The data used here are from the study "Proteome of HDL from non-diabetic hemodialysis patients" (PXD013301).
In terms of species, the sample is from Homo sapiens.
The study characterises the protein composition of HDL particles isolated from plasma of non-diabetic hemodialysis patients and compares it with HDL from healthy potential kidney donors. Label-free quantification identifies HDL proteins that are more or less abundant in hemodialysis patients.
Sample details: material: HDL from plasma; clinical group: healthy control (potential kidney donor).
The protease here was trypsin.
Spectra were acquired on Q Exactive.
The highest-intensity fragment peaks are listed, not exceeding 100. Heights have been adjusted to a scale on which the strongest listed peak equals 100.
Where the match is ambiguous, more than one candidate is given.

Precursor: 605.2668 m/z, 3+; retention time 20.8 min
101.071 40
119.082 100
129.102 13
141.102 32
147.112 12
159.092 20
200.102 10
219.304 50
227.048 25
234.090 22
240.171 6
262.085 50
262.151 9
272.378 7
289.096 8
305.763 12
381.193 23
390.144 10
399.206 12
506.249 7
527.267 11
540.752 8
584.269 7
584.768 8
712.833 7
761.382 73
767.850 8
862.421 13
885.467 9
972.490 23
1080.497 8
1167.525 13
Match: TC[Carbamidomethyl]QAWSSMTPHQHSR
Confidence: confident, 99%
Modifications: carbamidomethylation on C2 | Molecular formula: C74H112N26O24S2 | Theoretical neutral mass: 1812.7784 Da | Error: +0.1 ppm | Bond coverage: 9 of 14 | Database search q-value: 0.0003 | Precursor neutral mass: 1812.779 Da | Stretches of unproven order: T1-C2, A4-W5, S7-M8, P10-H11, S14-R15
Annotated peaks: {"262.151": "y2+", "399.206": "y3+", "527.267": "y4+", "761.382": "y6+", "381.193": "y6++", "862.421": "y7+", "1080.497": "y9+", "540.752": "y9++", "1167.525": "y10+", "584.269": "y10++", "712.833": "y12++", "262.085": "b2+", "390.144": "b3+", "767.850": "y13-H2O++", "234.090": "a2+", "200.102": "internal-QA", "289.096": "internal-C[Carbamidomethyl]Q", "101.071": "imm Q", "159.092": "imm W", "584.768": "y10++ 13C"}